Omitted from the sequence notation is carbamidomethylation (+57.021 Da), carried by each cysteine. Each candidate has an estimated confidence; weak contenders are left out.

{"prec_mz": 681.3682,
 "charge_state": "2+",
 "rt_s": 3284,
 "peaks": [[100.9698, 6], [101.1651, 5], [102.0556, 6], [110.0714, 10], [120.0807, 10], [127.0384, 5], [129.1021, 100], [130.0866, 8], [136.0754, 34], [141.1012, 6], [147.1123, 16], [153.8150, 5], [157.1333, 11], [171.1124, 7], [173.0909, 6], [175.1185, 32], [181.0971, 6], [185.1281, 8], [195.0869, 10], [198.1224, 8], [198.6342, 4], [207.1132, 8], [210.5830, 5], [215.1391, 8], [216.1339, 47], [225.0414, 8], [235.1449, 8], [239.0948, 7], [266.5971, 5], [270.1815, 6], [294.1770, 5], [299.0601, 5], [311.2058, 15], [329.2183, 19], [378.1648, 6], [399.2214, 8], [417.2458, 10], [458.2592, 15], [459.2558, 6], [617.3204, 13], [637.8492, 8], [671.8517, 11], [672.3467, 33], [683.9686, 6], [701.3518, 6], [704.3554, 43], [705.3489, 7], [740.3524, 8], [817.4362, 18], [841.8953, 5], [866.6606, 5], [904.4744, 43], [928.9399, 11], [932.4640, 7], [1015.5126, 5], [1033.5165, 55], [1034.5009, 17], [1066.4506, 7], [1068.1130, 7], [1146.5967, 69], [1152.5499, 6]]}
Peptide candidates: {"SKLESISAEIER": "99%"}
Modifications: none
Theoretical neutral mass: 1360.7198 Da
Backbone bonds with an ion: 9 of 11
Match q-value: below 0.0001
Source protein: Structural maintenance of chromosomes protein (Mp_1g29090, A0AAF6AVF5)
Location: 989-1000
Measured neutral mass: 1360.722 Da
Annotated peaks: 102.0556 is imm. E | 175.1185 is y(1) | 198.1224 is b(2)-H2O | 216.1339 is b(2) | 311.2058 is b(3)-H2O | 329.2183 is b(3) | 417.2458 is y(3) | 458.2592 is b(4) | 617.3204 is y(5) | 637.8492 is y(11) 2+ | 704.3554 is y(6) | 817.4362 is y(7) | 904.4744 is y(8) | 1015.5126 is y(9)-H2O | 1033.5165 is y(9) | 1146.5967 is y(10)

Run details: The material is from Marchantia polymorpha. Conditions of this sample: run type: fraction series; material: thallus with rhizoids; pooled conditions: Tak-1, Tak-2, Mpfer-1, Mpmri-1; extract: strong cation exchange fractionation; fraction: SCX fraction 8. Proteins were proteolysed with trypsin. Acquired on Q Exactive Plus with HCD.